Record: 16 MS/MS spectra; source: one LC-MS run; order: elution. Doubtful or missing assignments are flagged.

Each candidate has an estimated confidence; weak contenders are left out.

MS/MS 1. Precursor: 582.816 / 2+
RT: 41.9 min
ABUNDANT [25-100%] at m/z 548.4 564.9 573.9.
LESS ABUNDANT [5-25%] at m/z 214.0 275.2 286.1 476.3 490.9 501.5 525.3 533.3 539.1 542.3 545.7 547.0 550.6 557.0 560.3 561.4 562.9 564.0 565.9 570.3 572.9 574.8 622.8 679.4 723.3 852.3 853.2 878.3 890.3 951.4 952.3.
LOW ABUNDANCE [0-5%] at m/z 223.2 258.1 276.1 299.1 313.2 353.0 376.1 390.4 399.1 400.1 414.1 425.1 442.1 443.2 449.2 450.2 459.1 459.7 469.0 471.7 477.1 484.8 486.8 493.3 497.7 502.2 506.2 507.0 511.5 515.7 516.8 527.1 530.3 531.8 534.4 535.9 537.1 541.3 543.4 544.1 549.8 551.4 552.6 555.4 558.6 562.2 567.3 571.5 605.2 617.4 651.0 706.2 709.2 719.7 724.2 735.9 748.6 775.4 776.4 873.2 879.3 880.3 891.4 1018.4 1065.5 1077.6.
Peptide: VNVEYGLDKK, 0.99
Calculated monoisotopic mass: 1163.6186 Da; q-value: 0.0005; Order not shown by the fragments: G6-L7
Peak identities: 275.2 [y2] | 560.3 [y5] | 723.3 [y6] | 852.3 [y7] | 951.4 [y8] | 476.3 [y8++] | 533.3 [y9++] | 214.0 [b2] | 313.2 [b3] | 442.1 [b4] | 775.4 [b7] | 890.3 [b8] | 1018.4 [b9] | 542.3 [y5-H2O] | 414.1 [a4] | 573.9 [parent-H2O++] | 543.4 [y5-H2O 13C] | 724.2 [y6 13C] | 853.2 [y7 13C] | 891.4 [b8 13C] | 952.3 [y8 13C]

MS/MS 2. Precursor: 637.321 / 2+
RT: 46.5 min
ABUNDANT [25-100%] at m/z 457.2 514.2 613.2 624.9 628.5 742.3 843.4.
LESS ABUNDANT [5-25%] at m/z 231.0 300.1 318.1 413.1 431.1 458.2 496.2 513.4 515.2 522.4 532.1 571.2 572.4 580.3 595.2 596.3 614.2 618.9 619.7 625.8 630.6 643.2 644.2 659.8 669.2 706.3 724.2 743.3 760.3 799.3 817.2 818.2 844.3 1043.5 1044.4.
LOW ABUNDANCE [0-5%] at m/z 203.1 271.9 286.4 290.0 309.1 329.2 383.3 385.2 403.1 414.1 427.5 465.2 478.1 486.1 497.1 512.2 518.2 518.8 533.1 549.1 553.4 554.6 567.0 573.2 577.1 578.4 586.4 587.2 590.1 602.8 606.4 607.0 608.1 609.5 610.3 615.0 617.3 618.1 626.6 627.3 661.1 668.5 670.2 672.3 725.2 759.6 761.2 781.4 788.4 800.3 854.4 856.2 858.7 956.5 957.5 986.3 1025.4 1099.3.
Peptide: TESLTVEGPANR, 0.95 / TESLTEVGPANR, 0.05
The order of two neighbouring residues is in doubt.
Calculated monoisotopic mass: 1272.6310 Da; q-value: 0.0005; Order not shown by the fragments: T1-E2, P9-R12
Peak identities, assuming the first: 457.2 [y4] | 514.2 [y5] | 643.2 [y6] | 742.3 [y7] | 843.4 [y8] | 956.5 [y9] | 1043.5 [y10] | 522.4 [y10++] | 231.0 [b2] | 318.1 [b3] | 431.1 [b4] | 532.1 [b5] | 760.3 [b7] | 817.2 [b8] | 496.2 [y5-H2O] | 724.2 [y7-H2O] | 300.1 [b3-H2O] | 413.1 [b4-H2O] | 613.2 [b6-H2O] | 799.3 [b8-H2O] | 203.1 [a2] | 403.1 [a4] | 628.5 [parent-H2O++] | 414.1 [b4-H2O 13C] | 458.2 [y4 13C] | 515.2 [y5 13C] | 533.1 [b5 13C] | 614.2 [b6-H2O 13C] | 725.2 [y7-H2O 13C] | 743.3 [y7 13C] | 761.2 [b7 13C] | 800.3 [b8-H2O 13C] | 818.2 [b8 13C] | 844.3 [y8 13C] | 1044.4 [y10 13C]

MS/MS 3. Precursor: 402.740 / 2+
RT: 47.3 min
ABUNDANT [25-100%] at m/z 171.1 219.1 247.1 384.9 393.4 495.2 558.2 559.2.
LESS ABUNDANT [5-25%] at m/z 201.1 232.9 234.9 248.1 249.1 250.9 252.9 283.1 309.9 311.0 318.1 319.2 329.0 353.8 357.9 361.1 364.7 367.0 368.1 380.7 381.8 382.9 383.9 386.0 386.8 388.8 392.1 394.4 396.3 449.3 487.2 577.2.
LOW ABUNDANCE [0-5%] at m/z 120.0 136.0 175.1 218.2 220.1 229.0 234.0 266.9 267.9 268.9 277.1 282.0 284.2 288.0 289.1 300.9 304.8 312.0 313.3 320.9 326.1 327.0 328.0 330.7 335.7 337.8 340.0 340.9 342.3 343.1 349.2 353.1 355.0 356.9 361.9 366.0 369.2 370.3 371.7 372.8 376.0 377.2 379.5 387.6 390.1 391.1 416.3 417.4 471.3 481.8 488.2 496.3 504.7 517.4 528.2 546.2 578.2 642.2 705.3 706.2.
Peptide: VFAAQIR, 0.95
Calculated monoisotopic mass: 803.4654 Da; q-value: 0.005; Order not shown by the fragments: V1-F2
Peak identities: 175.1 [y1] | 288.0 [y2] | 416.3 [y3] | 487.2 [y4] | 558.2 [y5] | 247.1 [b2] | 318.1 [b3] | 219.1 [a2] | 393.4 [parent-H2O++] | 120.0 [immonium F] | 488.2 [y4 13C] | 559.2 [y5 13C]

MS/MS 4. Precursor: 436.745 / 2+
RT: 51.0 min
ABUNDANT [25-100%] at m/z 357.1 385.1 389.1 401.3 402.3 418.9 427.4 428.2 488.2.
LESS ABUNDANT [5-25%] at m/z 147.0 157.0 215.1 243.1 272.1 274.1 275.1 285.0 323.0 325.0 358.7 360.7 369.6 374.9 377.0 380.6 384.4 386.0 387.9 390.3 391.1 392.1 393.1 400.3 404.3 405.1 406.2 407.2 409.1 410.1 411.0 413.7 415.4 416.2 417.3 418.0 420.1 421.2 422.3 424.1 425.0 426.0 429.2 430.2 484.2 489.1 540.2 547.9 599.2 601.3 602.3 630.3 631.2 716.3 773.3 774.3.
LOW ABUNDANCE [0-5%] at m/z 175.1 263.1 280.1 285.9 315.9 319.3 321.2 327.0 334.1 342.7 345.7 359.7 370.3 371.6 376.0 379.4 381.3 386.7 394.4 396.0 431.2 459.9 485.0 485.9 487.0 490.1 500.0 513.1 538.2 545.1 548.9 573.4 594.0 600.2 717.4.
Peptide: VGDIVDVR, 0.50 / VGDLVDVR, 0.50
Leucine and isoleucine cannot be told apart here.
Peak identities, assuming the first: 175.1 [y1] | 274.1 [y2] | 389.1 [y3] | 488.2 [y4] | 601.3 [y5] | 716.3 [y6] | 358.7 [y6++] | 773.3 [y7] | 272.1 [b3] | 385.1 [b4] | 484.2 [b5] | 599.2 [b6] | 427.4 [parent-H2O++] | 386.0 [b4 13C] | 489.1 [y4 13C] | 600.2 [b6 13C] | 717.4 [y6 13C] | 774.3 [y7 13C]

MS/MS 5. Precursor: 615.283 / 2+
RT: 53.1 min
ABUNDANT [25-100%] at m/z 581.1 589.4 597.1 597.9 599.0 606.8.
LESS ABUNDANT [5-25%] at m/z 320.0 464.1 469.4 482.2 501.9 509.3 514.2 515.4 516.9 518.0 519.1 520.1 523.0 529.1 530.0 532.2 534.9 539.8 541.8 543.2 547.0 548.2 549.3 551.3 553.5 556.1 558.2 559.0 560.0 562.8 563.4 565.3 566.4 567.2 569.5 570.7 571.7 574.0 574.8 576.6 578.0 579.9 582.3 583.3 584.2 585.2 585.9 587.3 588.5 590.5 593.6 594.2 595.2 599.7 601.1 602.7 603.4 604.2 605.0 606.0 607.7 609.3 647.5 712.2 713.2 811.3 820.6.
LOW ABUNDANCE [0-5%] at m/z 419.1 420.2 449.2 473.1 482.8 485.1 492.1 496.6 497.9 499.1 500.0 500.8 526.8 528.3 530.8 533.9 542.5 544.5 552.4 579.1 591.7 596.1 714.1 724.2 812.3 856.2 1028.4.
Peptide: FGDVVYC(+57.02)ANGK, 0.90
Calculated monoisotopic mass: 1228.5547 Da; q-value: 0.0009; Order not shown by the fragments: G2-D3, C7-K11
Peak identities: 549.3 [y5] | 712.2 [y6] | 811.3 [y7] | 541.8 [y10++] | 320.0 [b3] | 419.1 [b4] | 532.2 [y5-NH3] | 713.2 [y6 13C] | 812.3 [y7 13C]

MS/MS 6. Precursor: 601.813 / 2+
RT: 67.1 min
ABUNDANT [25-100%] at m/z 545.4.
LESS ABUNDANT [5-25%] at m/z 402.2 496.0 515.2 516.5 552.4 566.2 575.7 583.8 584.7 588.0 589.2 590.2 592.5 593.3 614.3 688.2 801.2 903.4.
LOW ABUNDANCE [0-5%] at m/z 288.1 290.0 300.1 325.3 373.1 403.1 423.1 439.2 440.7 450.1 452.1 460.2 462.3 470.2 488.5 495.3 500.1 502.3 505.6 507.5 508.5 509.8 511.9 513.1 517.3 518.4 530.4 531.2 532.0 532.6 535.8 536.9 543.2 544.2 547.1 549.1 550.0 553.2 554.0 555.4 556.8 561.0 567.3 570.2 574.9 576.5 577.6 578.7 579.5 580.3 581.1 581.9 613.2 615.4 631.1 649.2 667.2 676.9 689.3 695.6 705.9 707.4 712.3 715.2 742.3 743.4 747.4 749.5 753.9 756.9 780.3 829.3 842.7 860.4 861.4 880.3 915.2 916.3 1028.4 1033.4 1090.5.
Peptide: GIEC(+57.02)EVINLR, 0.99
Calculated monoisotopic mass: 1201.6125 Da; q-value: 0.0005; Order not shown by the fragments: G1-I2
Peak identities: 288.1 [y2] | 402.2 [y3] | 515.2 [y4] | 614.3 [y5] | 743.4 [y6] | 903.4 [y7] | 516.5 [y8++] | 460.2 [b4] | 589.2 [b5] | 688.2 [b6] | 801.2 [b7] | 1028.4 [b9] | 403.1 [y3 13C] | 615.4 [y5 13C] | 689.3 [b6 13C]

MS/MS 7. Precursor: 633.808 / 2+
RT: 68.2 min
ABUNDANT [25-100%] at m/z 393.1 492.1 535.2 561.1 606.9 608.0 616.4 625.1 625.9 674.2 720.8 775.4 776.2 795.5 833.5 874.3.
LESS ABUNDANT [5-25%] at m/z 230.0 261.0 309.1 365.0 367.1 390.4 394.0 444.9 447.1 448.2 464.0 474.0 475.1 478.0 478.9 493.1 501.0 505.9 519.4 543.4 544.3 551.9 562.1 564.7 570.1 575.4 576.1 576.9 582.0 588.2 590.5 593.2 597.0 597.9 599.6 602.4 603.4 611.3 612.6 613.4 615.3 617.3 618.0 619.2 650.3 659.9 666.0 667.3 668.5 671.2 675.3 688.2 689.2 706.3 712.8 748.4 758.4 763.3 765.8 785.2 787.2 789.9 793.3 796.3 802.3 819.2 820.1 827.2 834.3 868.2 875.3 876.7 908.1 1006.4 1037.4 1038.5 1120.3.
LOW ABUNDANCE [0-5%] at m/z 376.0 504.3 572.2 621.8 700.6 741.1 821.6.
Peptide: DNYVTINWNK, 0.99
Calculated monoisotopic mass: 1265.6041 Da; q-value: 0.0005; Order not shown by the fragments: D1-N2
Peak identities: 261.0 [y2] | 447.1 [y3] | 561.1 [y4] | 674.2 [y5] | 775.4 [y6] | 874.3 [y7] | 1037.4 [y8] | 519.4 [y8++] | 230.0 [b2] | 393.1 [b3] | 492.1 [b4] | 593.2 [b5] | 706.3 [b6] | 1006.4 [b8] | 1120.3 [b9] | 544.3 [y4-NH3] | 376.0 [b3-NH3] | 474.0 [b4-H2O] | 475.1 [b4-NH3] | 688.2 [b6-H2O] | 802.3 [b7-H2O] | 365.0 [a3] | 625.1 [parent-H2O++] | 394.0 [b3 13C] | 448.2 [y3 13C] | 493.1 [b4 13C] | 562.1 [y4 13C] | 675.3 [y5 13C] | 776.2 [y6 13C] | 875.3 [y7 13C] | 1038.5 [y8 13C]

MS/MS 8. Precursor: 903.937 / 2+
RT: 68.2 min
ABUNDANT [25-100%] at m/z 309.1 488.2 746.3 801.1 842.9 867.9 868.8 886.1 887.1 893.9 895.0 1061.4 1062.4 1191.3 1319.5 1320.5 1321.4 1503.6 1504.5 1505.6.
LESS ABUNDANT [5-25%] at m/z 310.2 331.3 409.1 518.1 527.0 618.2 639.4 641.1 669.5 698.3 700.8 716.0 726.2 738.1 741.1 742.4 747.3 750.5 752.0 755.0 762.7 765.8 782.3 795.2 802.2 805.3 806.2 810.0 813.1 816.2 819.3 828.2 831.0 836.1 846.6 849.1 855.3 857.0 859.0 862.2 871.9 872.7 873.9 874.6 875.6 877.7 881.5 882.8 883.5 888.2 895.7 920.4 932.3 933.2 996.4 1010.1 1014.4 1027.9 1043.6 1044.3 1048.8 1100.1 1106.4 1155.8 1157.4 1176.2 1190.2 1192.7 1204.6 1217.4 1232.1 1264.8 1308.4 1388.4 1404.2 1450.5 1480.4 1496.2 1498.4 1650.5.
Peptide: FRPVMDEIESDEALR, 0.98
Calculated monoisotopic mass: 1805.8618 Da; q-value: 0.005; Order not shown by the fragments: F1-R2, P3-D6, E9-S10, E12-R15
Peak identities: 488.2 [y4] | 819.3 [y7] | 932.3 [y8] | 1061.4 [y9] | 1503.6 [y13] | 746.3 [b6] | 1204.6 [b10] | 1319.5 [b11] | 747.3 [b6 13C] | 933.2 [y8 13C] | 1062.4 [y9 13C] | 1320.5 [b11 13C] | 1504.5 [y13 13C]

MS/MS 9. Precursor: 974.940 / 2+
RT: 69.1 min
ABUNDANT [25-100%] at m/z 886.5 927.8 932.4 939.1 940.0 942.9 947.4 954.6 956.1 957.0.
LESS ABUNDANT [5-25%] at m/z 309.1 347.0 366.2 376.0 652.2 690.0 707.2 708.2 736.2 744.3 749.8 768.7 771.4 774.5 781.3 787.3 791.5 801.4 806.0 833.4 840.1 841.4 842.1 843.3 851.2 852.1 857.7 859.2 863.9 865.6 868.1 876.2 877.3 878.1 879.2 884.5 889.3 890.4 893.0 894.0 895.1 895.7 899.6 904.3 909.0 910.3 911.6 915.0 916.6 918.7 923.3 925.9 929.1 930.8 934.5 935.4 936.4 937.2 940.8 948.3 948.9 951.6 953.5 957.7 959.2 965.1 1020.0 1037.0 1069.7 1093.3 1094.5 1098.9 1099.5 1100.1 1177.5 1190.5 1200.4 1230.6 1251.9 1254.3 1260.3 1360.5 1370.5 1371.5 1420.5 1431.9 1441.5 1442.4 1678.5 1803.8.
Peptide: AC(+57.02)IYAGLDYAGSNAEVM(+15.99)K, 0.90
Calculated monoisotopic mass: 1947.8706 Da; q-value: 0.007; Order not shown by the fragments: C2-Y4, G6-L7, D8-S12, N13-K18
Peak identities: 707.2 [y6] | 1200.4 [y11] | 1370.5 [y13] | 1441.5 [y14] | 939.1 [y17++] | 833.4 [y8-H2O] | 1371.5 [y13 13C]

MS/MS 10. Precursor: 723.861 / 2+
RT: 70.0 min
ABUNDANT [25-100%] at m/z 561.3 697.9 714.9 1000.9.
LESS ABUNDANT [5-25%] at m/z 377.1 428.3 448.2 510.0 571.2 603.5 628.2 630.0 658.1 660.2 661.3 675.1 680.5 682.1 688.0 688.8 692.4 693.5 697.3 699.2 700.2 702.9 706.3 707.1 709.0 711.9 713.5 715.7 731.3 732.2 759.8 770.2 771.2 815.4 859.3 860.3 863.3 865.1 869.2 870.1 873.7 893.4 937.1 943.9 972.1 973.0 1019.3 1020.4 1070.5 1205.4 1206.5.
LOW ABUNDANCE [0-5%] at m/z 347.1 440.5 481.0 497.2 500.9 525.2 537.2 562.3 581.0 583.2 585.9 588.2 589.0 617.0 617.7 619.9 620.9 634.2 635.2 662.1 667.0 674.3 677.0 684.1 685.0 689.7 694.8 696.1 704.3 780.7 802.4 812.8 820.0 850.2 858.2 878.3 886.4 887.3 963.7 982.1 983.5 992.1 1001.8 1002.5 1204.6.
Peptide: QLWC(+57.02)GAAVIASDR, 0.99
Calculated monoisotopic mass: 1445.7085 Da; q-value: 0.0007; Order not shown by the fragments: Q1-L2, G5-A6, S11-R13
Peak identities: 377.1 [y3] | 448.2 [y4] | 561.3 [y5] | 660.2 [y6] | 731.3 [y7] | 859.3 [y9] | 1019.3 [y10] | 1205.4 [y11] | 603.5 [y11++] | 588.2 [b4] | 886.4 [b8] | 1070.5 [b10] | 571.2 [b4-NH3] | 628.2 [b5-NH3] | 699.2 [b6-NH3] | 770.2 [b7-NH3] | 869.2 [b8-NH3] | 714.9 [parent-H2O++] | 562.3 [y5 13C] | 661.3 [y6 13C] | 700.2 [b6-NH3 13C] | 860.3 [y9 13C] | 870.1 [b8-NH3 13C] | 1020.4 [y10 13C] | 1206.5 [y11 13C]

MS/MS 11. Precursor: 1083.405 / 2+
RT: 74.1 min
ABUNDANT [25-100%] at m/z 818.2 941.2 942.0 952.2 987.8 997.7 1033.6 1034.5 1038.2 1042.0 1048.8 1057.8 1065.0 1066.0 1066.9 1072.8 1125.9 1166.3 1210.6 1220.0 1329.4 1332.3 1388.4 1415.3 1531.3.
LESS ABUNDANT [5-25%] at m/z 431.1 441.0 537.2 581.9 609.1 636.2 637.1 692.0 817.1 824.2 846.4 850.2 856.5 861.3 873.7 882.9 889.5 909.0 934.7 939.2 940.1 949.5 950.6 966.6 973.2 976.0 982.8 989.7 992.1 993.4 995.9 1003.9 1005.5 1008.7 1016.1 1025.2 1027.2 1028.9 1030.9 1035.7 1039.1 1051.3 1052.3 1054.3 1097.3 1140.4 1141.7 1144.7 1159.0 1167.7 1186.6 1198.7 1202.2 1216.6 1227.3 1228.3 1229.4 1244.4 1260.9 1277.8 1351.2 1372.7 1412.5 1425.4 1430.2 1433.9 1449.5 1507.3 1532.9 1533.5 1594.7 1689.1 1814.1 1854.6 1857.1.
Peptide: DYEEVGMDSAEGEGEGAEEY, 0.90
Calculated monoisotopic mass: 2164.7903 Da; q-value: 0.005; Order not shown by the fragments: D1-E4, G6-M7, E11-E13, G14-Y20
Peak identities: 1140.4 [y11] | 1227.3 [y12] | 537.2 [b4] | 636.2 [b5] | 824.2 [b7] | 939.2 [b8] | 1097.3 [b10] | 1412.5 [b13] | 1228.3 [y12 13C]

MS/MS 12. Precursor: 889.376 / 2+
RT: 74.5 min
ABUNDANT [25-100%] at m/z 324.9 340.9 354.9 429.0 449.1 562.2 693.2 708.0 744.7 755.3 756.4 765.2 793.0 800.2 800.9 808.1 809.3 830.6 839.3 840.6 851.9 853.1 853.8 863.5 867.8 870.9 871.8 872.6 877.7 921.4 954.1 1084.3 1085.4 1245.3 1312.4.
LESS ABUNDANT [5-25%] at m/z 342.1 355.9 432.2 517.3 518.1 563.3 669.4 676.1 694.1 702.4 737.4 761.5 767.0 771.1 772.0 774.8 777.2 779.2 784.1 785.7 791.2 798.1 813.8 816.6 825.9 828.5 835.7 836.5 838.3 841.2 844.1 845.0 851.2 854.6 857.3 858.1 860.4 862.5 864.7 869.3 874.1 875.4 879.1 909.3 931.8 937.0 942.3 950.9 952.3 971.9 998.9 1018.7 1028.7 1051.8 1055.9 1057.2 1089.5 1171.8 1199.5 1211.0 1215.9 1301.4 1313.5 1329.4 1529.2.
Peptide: TFNNGC(+57.02)YLDMINC(+57.02)R, 0.99
Calculated monoisotopic mass: 1776.7382 Da; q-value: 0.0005; Order not shown by the fragments: T1-F2, G5-C6, N12-R14
Peak identities: 449.1 [y3] | 562.2 [y4] | 693.2 [y5] | 808.1 [y6] | 921.4 [y7] | 1084.3 [y8] | 1301.4 [y10] | 765.2 [y12++] | 857.3 [b7] | 1329.4 [b11] | 791.2 [y6-NH3] | 676.1 [b6-H2O] | 952.3 [b8-H2O] | 942.3 [a8] | 839.3 [y13++ or b7-H2O] | 563.3 [y4 13C] | 694.1 [y5 13C] | 809.3 [y6 13C]

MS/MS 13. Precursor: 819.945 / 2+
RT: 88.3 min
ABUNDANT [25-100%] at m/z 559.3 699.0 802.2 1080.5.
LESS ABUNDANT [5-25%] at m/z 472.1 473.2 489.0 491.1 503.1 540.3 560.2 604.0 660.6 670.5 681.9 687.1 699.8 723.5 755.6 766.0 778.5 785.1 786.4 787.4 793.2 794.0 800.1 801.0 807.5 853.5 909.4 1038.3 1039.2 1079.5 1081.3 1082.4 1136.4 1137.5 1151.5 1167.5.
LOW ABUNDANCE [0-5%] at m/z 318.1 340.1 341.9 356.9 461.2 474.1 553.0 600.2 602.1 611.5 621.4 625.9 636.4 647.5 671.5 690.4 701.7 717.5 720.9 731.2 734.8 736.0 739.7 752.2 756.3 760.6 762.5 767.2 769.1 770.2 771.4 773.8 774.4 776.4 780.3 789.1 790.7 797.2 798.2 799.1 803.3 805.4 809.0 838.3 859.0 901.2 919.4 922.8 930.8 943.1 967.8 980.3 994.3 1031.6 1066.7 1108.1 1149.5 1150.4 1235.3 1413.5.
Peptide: (+42.01)-SLPYGPPVQVSPSIR, 0.99
Calculated monoisotopic mass: 1637.8777 Da; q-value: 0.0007; Order not shown by the fragments: P6-V8, Q9-V10, P12-R15
Peak identities: 472.1 [y4] | 559.3 [y5] | 786.4 [y7] | 1079.5 [y10] | 540.3 [y10++] | 1136.4 [y11] | 699.0 [y13++] | 755.6 [y14++] | 340.1 [b3] | 503.1 [b4] | 560.2 [b5] | 1080.5 [b10] | 1167.5 [b11] | 1149.5 [b11-H2O] | 473.2 [y4 13C] | 787.4 [y7 13C] | 1081.3 [b10 13C] | 1137.5 [y11 13C] | 1150.4 [b11-H2O 13C]

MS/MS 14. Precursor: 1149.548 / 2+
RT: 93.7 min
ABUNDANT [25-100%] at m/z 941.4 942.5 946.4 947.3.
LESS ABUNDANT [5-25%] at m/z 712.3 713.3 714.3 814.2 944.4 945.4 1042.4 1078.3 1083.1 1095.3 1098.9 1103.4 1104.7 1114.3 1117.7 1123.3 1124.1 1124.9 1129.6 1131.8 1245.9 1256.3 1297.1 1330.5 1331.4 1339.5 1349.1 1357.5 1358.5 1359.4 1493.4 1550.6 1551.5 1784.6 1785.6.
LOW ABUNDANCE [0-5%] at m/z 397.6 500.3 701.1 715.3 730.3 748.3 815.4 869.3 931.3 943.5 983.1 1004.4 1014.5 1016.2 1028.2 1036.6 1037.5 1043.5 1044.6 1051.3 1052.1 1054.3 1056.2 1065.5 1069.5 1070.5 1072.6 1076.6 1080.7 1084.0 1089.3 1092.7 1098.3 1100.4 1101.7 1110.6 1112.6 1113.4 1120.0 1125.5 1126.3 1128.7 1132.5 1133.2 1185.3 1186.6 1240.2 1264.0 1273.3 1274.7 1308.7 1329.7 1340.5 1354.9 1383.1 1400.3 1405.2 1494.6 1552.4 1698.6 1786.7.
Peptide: LLGMVSFGYGC(+57.02)ATPGSFGVYSK, 0.99
Calculated monoisotopic mass: 2297.0861 Da; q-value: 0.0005; Order not shown by the fragments: L1-F7, G8-Y9, G10-C11, P14-K22
Peak identities: 941.4 [y9] | 1042.4 [y10] | 1113.4 [y11] | 1330.5 [y13] | 1550.6 [y15] | 748.3 [b7] | 1185.3 [b11] | 1357.5 [b13] | 730.3 [b7-H2O] | 1339.5 [b13-H2O] | 942.5 [y9 13C] | 1043.5 [y10 13C] | 1340.5 [b13-H2O 13C] | 1358.5 [b13 13C] | 1551.5 [y15 13C]

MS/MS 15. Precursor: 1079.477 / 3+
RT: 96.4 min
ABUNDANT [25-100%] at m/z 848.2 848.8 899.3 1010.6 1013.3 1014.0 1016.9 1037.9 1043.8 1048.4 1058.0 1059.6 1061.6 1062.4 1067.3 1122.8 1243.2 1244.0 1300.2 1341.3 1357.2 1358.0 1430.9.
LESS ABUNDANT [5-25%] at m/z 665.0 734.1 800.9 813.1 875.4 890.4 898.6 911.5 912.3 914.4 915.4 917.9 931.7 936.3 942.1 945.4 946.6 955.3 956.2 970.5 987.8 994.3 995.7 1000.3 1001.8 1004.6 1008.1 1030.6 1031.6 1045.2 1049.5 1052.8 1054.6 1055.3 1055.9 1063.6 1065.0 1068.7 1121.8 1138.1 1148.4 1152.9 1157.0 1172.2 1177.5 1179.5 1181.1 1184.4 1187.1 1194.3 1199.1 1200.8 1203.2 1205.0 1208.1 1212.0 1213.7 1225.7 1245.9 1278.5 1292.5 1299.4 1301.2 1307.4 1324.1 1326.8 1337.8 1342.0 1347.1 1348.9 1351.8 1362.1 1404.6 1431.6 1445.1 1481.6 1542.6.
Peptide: STSTFDINQFADLTPEEFDTM(+15.99)NGFKPHM, 0.50 / STSTFDINQFADLTPEEFDTMNGFKPHM(+15.99), 0.30 / STSTFDINQFADLTP(+15.99)EEFDTMNGFKPHM, 0.05
These differ only in where the modification sits.
Peak identities, assuming the first: 848.8 [y14++] | 899.3 [y15++] | 1013.3 [y17++] | 1048.4 [y18++] | 1243.2 [y21++] | 1357.2 [y23++] | 1430.9 [y24++] | 994.3 [b9]

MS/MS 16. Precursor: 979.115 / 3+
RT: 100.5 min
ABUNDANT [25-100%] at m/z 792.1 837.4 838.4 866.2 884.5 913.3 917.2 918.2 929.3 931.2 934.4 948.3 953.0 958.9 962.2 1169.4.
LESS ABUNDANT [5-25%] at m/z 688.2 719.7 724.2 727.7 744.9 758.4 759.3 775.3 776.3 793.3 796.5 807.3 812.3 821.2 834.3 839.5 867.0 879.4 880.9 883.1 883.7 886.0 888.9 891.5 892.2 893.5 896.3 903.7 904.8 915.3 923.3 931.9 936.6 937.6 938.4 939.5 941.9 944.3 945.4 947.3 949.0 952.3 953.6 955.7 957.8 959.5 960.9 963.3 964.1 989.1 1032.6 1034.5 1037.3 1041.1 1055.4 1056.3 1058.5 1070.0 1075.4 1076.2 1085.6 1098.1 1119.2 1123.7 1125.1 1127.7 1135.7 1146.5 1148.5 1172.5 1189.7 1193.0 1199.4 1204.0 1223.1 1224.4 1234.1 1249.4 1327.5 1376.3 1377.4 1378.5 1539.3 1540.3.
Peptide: VDVDEC(+57.02)EDIATEYNINSMPTFVFVK, 0.90
Calculated monoisotopic mass: 2934.3303 Da; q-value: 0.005; Order not shown by the fragments: V1-E5, C6-D8, T11-E12, Y13-I15, S17-M18, P19-K25
Peak identities: 837.4 [y7] | 1055.4 [y9] | 1169.4 [y10] | 931.2 [y16++] | 1189.7 [y20++] | 962.2 [b8] | 1075.4 [b9] | 1146.5 [b10] | 1376.3 [b12] | 883.7 [b15++] | 838.4 [y7 13C] | 963.3 [b8 13C] | 1076.2 [b9 13C] | 1377.4 [b12 13C]

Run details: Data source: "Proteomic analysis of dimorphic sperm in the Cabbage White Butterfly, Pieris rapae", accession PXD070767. Species of origin: Pieris rapae rapae. The study characterizes the sperm proteome of the Cabbage White butterfly, comparing fertilizing eupyrene sperm with anucleate apyrene sperm. Sperm morphs were separated by panning from wild-caught adult males, pooled three males per biological replicate (six per morph), and analyzed label-free with technical replicates. The sample: health: wild-caught adult male. The protease used was trypsin. The instrument in this experiment was Orbitrap Fusion Lumos; ions were fragmented by CID. Fragment masses are of low resolution, good to about 0.5 m/z.